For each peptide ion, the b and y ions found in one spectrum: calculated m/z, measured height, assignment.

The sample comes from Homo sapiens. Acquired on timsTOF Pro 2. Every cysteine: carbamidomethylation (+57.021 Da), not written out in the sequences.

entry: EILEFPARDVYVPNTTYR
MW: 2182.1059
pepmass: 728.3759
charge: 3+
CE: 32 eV
"Ion m/z","Relative","annotation"
"914.455","100.0","y15²⁺"
"776.399","68.7","y13²⁺"
"850.442","52.7","y7"
"439.230","46.6","y3"
"654.321","40.5","y5"
"585.811","39.7","b10²⁺"
"751.373","33.6","y6"
"970.997","32.8","y16²⁺"
"1013.505","14.5","y8"

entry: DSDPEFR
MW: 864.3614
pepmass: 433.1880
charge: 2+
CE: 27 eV
"Ion m/z","Relative","annotation"
"548.283","100.0","y4"
"451.230","20.2","y3"
"663.310","14.2","y5"
"322.187","12.1","y2"
"318.093","9.8","b3"
"750.342","5.3","y6"
"691.257","3.5","b6"

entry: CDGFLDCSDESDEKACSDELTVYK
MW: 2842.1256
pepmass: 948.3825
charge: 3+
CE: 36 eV
"Ion m/z","Relative","annotation"
"1182.496","100.0","y20²⁺"
"480.155","95.6","b4"
"593.239","93.8","b5"
"1284.541","73.7","y22²⁺"
"1068.441","68.1","y18²⁺"
"310.176","66.3","y2"
"657.324","63.8","y11²⁺"
"1185.546","59.4","y10"
"779.359","56.9","y13²⁺"
"409.245","48.1","y3"
"822.875","45.0","y14²⁺"
"868.296","43.8","b7"
"988.425","40.0","y17²⁺"
"1125.954","39.4","y19²⁺"
"944.909","36.9","y16²⁺"
"1070.355","35.0","b9"
"557.758","34.4","y9²⁺"
"865.319","34.4","b15²⁺"
"1401.457","34.4","b12"
"276.065","33.1","b2"
"623.376","31.2","y5"
"955.328","30.6","b8"
"708.266","29.4","b6"
"721.845","21.9","y12²⁺"
"752.419","20.0","y6"
"1114.509","12.5","y9"
"333.086","6.2","b3"
"1199.398","6.2","b10"

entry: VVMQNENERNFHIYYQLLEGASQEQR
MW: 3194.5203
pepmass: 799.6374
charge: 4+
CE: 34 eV
"Ion m/z","Relative","annotation"
"1048.513","100.0","y17²⁺"
"775.369","71.1","y7"
"647.311","67.5","y5"
"1033.481","61.4","b16²⁺"
"509.252","57.8","y9²⁺"
"324.159","51.8","y5²⁺"
"452.710","50.6","y8²⁺"
"917.958","47.6","y15²⁺"
"1090.023","46.4","b17²⁺"
"330.185","42.2","b3"
"815.372","41.6","b7"
"806.388","38.0","b13²⁺"
"1017.496","38.0","y9"
"432.220","34.9","y3"
"718.348","29.5","y6"
"904.412","28.9","y8"
"1146.565","28.9","b18²⁺"
"1211.086","27.1","b19²⁺"
"969.452","26.5","b15²⁺"
"887.920","24.7","b14²⁺"
"560.279","22.9","y4"
"1130.580","14.5","y10"

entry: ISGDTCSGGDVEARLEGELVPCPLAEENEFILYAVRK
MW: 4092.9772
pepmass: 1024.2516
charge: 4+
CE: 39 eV
"Ion m/z","Relative","annotation"
"1049.420","100.0","b11"
"636.383","86.9","y5"
"824.368","83.6","b16²⁺"
"703.304","80.3","b14²⁺"
"950.352","78.7","b10"
"1195.625","73.8","y20²⁺"
"691.377","54.1","y11²⁺"
"1025.027","54.1","y17²⁺"
"778.304","52.4","b8"
"634.250","50.8","b6"
"1023.476","50.0","b20²⁺"
"402.282","49.2","y3"
"1224.136","49.2","y21²⁺"
"976.501","47.5","y16²⁺"
"1152.018","44.3","b22²⁺"
"862.551","37.7","y7"
"473.319","36.9","y4"
"1381.747","35.3","y11"
"791.417","19.7","y13²⁺"
"749.467","8.2","y6"

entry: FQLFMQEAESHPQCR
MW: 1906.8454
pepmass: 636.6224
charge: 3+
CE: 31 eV
"Ion m/z","Relative","annotation"
"560.261","100.0","y4"
"621.270","76.5","y10²⁺"
"686.790","61.8","y11²⁺"
"816.867","57.1","y13²⁺"
"276.134","56.8","b2"
"760.324","55.1","y12²⁺"
"492.719","29.9","y8²⁺"
"697.320","25.8","y5"
"389.218","24.7","b3"
"457.201","23.0","y7²⁺"
"335.150","21.6","y2"
"784.352","21.1","y6"
"536.287","18.0","b4"
"557.241","17.2","y9²⁺"
"1113.474","17.2","y9"
"667.327","16.9","b5"
"984.432","15.8","y8"
"463.208","15.0","y3"
"880.896","14.4","y14²⁺"
"913.394","11.4","y7"
"1241.533","11.1","y10"
"1372.573","9.7","y11"

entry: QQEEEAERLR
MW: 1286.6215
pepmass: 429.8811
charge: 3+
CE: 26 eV
"Ion m/z","Relative","annotation"
"387.217","100.0","y6²⁺"
"516.259","97.0","y8²⁺"
"322.696","74.5","y5²⁺"
"580.289","73.2","y9²⁺"
"557.262","46.4","b9²⁺"
"451.738","45.9","y7²⁺"
"386.167","42.1","b3"
"288.203","31.9","y2"
"444.304","21.3","y3"
"644.384","20.0","y5"
"515.210","10.6","b4"

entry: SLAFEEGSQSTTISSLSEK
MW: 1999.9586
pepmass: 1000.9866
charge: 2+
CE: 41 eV
"Ion m/z","Relative","annotation"
"548.271","100.0","b5"
"650.336","53.1","y6"
"1324.659","44.7","y13"
"677.314","44.2","b6"
"363.187","38.5","y3"
"476.271","36.7","y4"
"1582.744","36.3","y15"
"965.515","35.8","y9"
"272.160","32.3","b3"
"419.229","31.9","b4"
"563.304","31.9","y5"
"1453.702","31.4","y14"
"949.426","31.0","b9"
"276.155","30.5","y2"
"1052.547","27.9","y10"
"821.368","26.5","b8"
"763.420","25.7","y7"
"1267.638","23.4","y12"
"864.467","23.0","y8"
"734.336","18.1","b7"
"1180.606","16.8","y11"
"1036.458","14.6","b10"
"1137.506","10.2","b11"
"1438.670","9.3","b14"
"1351.638","5.3","b13"

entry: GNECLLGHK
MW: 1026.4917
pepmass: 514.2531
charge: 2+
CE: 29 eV
"Ion m/z","Relative","annotation"
"341.193","100.0","y3"
"454.277","63.7","y4"
"284.172","54.9","y2"
"567.361","42.8","y5"
"727.392","40.6","y6"
"856.435","9.9","y7"

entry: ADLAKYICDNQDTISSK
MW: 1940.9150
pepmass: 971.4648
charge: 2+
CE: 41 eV
"Ion m/z","Relative","annotation"
"535.309","100.0","y5"
"434.261","93.7","y4"
"499.287","86.1","b5"
"778.394","86.1","y7"
"1007.464","86.1","y9"
"321.177","75.9","y3"
"650.336","62.0","y6"
"1167.495","62.0","y10"
"1443.642","35.4","y12"
"892.437","32.9","y8"

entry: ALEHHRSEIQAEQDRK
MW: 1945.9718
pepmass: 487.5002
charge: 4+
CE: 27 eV
"Ion m/z","Relative","annotation"
"480.736","100.0","b8²⁺"
"874.438","95.9","y7"
"546.299","85.5","y4"
"537.278","81.4","b9²⁺"
"746.379","74.2","y6"
"601.307","66.0","b10²⁺"
"675.342","58.7","y5"
"602.302","51.6","y10²⁺"
"680.352","50.5","y11²⁺"
"748.882","47.4","y12²⁺"
"960.465","47.4","b8"

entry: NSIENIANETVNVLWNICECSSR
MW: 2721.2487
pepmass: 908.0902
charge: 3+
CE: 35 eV
"Ion m/z","Relative","annotation"
"638.256","100.0","y5"
"606.250","85.6","y9²⁺"
"558.252","70.3","b5"
"671.336","70.3","b6"
"869.406","70.3","y14²⁺"
"911.371","69.4","y7"
"349.183","68.5","y3"
"513.211","66.7","y8²⁺"
"1204.552","64.8","y20²⁺"
"769.348","59.5","y12²⁺"
"315.166","58.5","b3"
"798.287","55.9","y6"
"444.209","46.9","b4"
"742.373","46.9","b7"
"985.458","45.9","b9"
"1324.577","44.1","y10"
"1140.031","42.3","y19²⁺"
"1025.414","38.7","y8"
"856.416","35.1","b8"
"1299.618","35.1","b12"
"1211.493","19.8","y9"

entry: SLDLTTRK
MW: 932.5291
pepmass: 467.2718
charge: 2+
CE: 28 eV
"Ion m/z","Relative","annotation"
"618.393","100.0","y5"
"733.420","92.3","y6"
"505.309","60.4","y4"
"846.504","45.3","y7"
"404.262","21.9","y3"
"316.150","19.5","b3"